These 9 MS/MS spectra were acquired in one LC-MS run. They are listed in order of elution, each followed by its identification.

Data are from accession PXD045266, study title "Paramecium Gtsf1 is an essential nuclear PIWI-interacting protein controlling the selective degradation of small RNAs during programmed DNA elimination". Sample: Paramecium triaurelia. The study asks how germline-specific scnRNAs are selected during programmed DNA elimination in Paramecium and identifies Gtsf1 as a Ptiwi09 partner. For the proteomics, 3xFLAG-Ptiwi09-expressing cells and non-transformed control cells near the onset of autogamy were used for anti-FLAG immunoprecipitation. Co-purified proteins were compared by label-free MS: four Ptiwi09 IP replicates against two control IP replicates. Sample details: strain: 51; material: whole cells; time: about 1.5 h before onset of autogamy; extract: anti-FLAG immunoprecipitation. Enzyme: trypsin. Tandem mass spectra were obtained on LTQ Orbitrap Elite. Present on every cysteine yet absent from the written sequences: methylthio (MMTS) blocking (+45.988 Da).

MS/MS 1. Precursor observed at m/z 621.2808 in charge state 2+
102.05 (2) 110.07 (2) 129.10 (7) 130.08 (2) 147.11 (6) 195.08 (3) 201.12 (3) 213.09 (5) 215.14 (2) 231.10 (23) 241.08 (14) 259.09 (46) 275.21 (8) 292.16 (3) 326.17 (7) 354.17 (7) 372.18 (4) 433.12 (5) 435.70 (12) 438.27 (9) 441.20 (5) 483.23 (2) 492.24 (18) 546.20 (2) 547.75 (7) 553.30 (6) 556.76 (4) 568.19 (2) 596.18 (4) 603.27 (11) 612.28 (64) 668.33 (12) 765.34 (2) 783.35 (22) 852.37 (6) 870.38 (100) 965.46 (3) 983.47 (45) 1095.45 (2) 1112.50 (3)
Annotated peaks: y1 +K at 147.11 | y2 +K at 275.21 | y3 +Y at 438.27 | y4 +D at 553.30 | y5 +D at 668.33 | y6 +D at 783.35 | y7 +S at 870.38 | y7²⁺ at 435.70 | y8 +I at 983.47 | y8²⁺ at 492.24 | y9 +E at 1112.50 | y9²⁺ at 556.76 | b2 +EE at 259.09 | b3 +I at 372.18 | b9 at 1095.45 | y6-H2O at 765.34 | y7-H2O at 852.37 | y8-H2O at 965.46 | y8-H2O²⁺ at 483.23 | y9-H2O²⁺ at 547.75 | b2-H2O at 241.08 | b3-H2O at 354.17 | b4-H2O at 441.20 | a1 at 102.05 | a2 at 231.10 | prec-H2O²⁺ at 612.28 | internal-IS at 201.12 | internal-YK at 292.16 | internal-SDDD at 433.12
Interpretation: EEISDDDYKK (prob. 0.99)

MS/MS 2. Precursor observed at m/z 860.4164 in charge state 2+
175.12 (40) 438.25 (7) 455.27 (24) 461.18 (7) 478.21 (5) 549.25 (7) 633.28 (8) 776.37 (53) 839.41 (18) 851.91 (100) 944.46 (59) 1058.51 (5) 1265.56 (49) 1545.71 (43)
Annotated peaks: y1 +R at 175.12 | y4 +MGD at 478.21 | y5 +A at 549.25 | y7 +NI at 776.37 | y11 at 1265.56 | y11²⁺ at 633.28 | b4 at 455.27 | b8 at 944.46 | b9 +N at 1058.51 | b14 at 1545.71 | y4-NH3 at 461.18 | b4-NH3 at 438.25 | prec-NH3²⁺ at 851.91
Interpretation: LANRPNYDNIAMGDR (prob. 0.90)

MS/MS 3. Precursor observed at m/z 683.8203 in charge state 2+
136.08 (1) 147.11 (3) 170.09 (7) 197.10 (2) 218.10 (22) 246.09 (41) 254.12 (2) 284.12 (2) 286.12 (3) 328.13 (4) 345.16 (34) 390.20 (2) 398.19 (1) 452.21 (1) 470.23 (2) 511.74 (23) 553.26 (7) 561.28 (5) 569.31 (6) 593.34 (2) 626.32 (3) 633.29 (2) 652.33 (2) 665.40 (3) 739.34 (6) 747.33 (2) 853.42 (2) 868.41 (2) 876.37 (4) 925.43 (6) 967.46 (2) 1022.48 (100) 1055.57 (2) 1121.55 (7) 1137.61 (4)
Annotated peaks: y1 +K at 147.11 | y3 +NE at 390.20 | y4 +Y at 553.26 | y5 +V at 652.33 | y7 +ES at 868.41 | y8 +G at 925.43 | y9 +P at 1022.48 | y9²⁺ at 511.74 | y10 +V at 1121.55 | y10²⁺ at 561.28 | b2 +NM at 246.09 | b3 +V at 345.16 | b3-NH3 at 328.13 | a2 at 218.10 | internal-PGE at 284.12 | internal-PGESVY at 633.29 | Imm-Y at 136.08
Interpretation: NMVPGESVYNEK (prob. 0.99)

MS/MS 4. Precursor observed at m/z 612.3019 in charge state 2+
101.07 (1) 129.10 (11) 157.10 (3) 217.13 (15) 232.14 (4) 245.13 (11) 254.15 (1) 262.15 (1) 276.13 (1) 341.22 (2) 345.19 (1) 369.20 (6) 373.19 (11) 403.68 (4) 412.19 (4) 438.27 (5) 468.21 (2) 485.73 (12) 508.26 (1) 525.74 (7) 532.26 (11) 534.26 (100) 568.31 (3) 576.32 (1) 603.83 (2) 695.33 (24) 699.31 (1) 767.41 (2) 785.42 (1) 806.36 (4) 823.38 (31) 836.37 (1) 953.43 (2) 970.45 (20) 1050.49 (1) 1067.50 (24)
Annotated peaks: y2 +GR at 232.14 | y3 +H at 369.20 | y4 +Y at 532.26 | y5 +Y at 695.33 | y6 +Q at 823.38 | y6²⁺ at 412.19 | y7 +F at 970.45 | y7²⁺ at 485.73 | y8 +P at 1067.50 | y8²⁺ at 534.26 | b2 +GV at 157.10 | b3 +P at 254.15 | y6-NH3 at 806.36 | y6-NH3²⁺ at 403.68 | y7-NH3 at 953.43 | y8-NH3²⁺ at 525.74 | a2 at 129.10 | internal-PF-CO at 217.13 | internal-PF at 245.13 | internal-FQ at 276.13 | internal-PFQ at 373.19 | internal-PFQYY at 699.31 | internal-PFQYYH at 836.37 | Imm-Q at 101.07
Interpretation: GVPFQYYHGR (prob. 0.99)

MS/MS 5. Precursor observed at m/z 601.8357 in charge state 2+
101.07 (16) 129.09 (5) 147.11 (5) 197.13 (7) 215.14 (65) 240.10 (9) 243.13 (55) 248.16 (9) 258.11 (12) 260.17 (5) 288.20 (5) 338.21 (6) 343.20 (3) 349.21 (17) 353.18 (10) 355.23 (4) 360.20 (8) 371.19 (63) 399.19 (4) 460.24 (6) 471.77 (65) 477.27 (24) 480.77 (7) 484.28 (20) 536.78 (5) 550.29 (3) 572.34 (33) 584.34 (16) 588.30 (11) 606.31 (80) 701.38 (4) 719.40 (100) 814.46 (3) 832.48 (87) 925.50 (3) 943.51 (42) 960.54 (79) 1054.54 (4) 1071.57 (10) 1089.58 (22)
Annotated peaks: y1 +K at 147.11 | y2 +T at 248.16 | y3 +T at 349.21 | y4 +Q at 477.27 | y5 +E at 606.31 | y6 +I at 719.40 | y6²⁺ at 360.20 | y7 +L at 832.48 | y8 +Q at 960.54 | y8²⁺ at 480.77 | y9 +E at 1089.58 | b2 +LE at 243.13 | b3 +Q at 371.19 | b4 +L at 484.28 | y4-NH3 at 460.24 | y5-H2O at 588.30 | y6-H2O at 701.38 | y7-H2O at 814.46 | y8-NH3 at 943.51 | y8-H2O²⁺ at 471.77 | y9-H2O at 1071.57 | y9-NH3²⁺ at 536.78 | b3-H2O at 353.18 | a2 at 215.14 | a3 at 343.20 | internal-EQ-H2O at 240.10 | internal-EQ at 258.11 | Imm-Q at 101.07
Interpretation: LEQLIEQTTK (prob. 0.99)

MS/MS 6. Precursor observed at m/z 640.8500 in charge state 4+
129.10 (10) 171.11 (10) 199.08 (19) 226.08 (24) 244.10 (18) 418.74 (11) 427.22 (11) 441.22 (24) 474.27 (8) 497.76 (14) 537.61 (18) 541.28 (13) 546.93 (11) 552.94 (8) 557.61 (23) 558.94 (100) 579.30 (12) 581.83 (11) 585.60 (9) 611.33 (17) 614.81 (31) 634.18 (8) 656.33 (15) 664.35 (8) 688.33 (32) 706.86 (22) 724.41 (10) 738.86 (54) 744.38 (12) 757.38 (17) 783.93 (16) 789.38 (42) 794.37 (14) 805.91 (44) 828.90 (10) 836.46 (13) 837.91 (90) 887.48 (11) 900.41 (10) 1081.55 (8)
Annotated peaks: y7 at 836.46 | y7²⁺ at 418.74 | y10²⁺ +PTK at 581.83 | y14²⁺ at 783.93 | b6 at 744.38 | b7²⁺ +H at 441.22 | b8²⁺ +L at 497.76 | b9²⁺ +Y at 579.30 | b11²⁺ +AV at 664.35 | y8-NH3²⁺ at 474.27
Interpretation: QTRPFNHLYAVAPTKPHDQLVK (prob. 0.90)
Another precursor seems to contribute: ENPTTFM(+15.99)GHYLHEVAR [z=3] - y5 at 611.33 | y6 at 724.41 | y7 at 887.48 | y9 at 1081.55

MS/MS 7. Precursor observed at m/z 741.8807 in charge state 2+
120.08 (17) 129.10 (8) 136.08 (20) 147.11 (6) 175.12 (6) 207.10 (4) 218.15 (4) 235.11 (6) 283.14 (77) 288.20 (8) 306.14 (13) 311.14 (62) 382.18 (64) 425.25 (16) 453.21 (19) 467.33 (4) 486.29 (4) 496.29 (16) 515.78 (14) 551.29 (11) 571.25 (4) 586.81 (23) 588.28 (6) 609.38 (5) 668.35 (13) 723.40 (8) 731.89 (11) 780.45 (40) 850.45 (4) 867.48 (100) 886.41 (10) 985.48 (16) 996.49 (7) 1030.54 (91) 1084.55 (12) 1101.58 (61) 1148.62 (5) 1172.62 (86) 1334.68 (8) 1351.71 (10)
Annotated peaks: y1 +R at 175.12 | y4 +AHL at 496.29 | y5 +I at 609.38 | y7 +GN at 780.45 | y8 +S at 867.48 | y9 +Y at 1030.54 | y9²⁺ at 515.78 | y10 +A at 1101.58 | y10²⁺ at 551.29 | y11 +A at 1172.62 | y11²⁺ at 586.81 | y12²⁺ +Y at 668.35 | b2 +FY at 311.14 | b3 +A at 382.18 | b4 +A at 453.21 | y8-NH3 at 850.45 | y10-NH3 at 1084.55 | a2 at 283.14 | internal-YA at 235.11 | internal-YAA at 306.14 | Imm-F at 120.08 | Imm-Y at 136.08
Interpretation: FYAAYSGNIAHLR (prob. 0.99)

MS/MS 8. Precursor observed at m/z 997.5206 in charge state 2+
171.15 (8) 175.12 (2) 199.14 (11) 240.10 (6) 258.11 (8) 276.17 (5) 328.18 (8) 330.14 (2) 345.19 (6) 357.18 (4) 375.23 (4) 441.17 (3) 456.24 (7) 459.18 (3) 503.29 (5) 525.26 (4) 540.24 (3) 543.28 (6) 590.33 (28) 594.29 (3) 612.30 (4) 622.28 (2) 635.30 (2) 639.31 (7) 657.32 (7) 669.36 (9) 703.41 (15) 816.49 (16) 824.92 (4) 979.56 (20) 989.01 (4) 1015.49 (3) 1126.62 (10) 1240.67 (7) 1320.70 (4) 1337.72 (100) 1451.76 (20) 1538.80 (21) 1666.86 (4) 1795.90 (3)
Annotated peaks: y1 +R at 175.12 | y2 +T at 276.17 | y3 +V at 375.23 | y4 +Q at 503.29 | y5 +S at 590.33 | y6 +I at 703.41 | y7 +L at 816.49 | y8 +Y at 979.56 | y9 +F at 1126.62 | y10 +N at 1240.67 | y11 +P at 1337.72 | y11²⁺ at 669.36 | y12 +N at 1451.76 | y13 +S at 1538.80 | y14 +Q at 1666.86 | y15 +E at 1795.90 | b2 +VV at 199.14 | b3 +E at 328.18 | b4 +Q at 456.24 | b5 +S at 543.28 | b6 +N at 657.32 | b9 +PNF at 1015.49 | y11-NH3 at 1320.70 | y14-H2O²⁺ at 824.92 | b5-H2O at 525.26 | b6-H2O at 639.31 | a2 at 171.15 | prec-NH3²⁺ at 989.01 | internal-EQ-H2O at 240.10 | internal-EQ at 258.11 | internal-QSN at 330.14 | internal-VEQ at 357.18 | internal-EQSN at 459.18
Interpretation: VVEQSNPNFYLISQVTR (prob. 0.99)

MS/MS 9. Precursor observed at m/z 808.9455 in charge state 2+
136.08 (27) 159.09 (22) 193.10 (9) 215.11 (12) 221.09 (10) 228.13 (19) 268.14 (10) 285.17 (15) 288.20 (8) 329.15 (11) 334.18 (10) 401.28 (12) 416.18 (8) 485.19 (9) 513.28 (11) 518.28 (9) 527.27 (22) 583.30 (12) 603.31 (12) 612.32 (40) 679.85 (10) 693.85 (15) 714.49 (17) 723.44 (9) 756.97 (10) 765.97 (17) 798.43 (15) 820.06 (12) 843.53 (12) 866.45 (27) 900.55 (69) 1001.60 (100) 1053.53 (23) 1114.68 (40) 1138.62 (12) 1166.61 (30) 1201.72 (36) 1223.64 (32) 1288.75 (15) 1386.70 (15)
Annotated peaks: y3 +LLR at 401.28 | y6 +SLL at 714.49 | y7 +E at 843.53 | y8 +G at 900.55 | y9 +T at 1001.60 | y10 +L at 1114.68 | y11 +S at 1201.72 | y12 +S at 1288.75 | b3 +VDN at 329.15 | b4 +S at 416.18 | b5-H2O at 485.19
Interpretation: VDNSSLTGESLLLLR (prob. 0.99)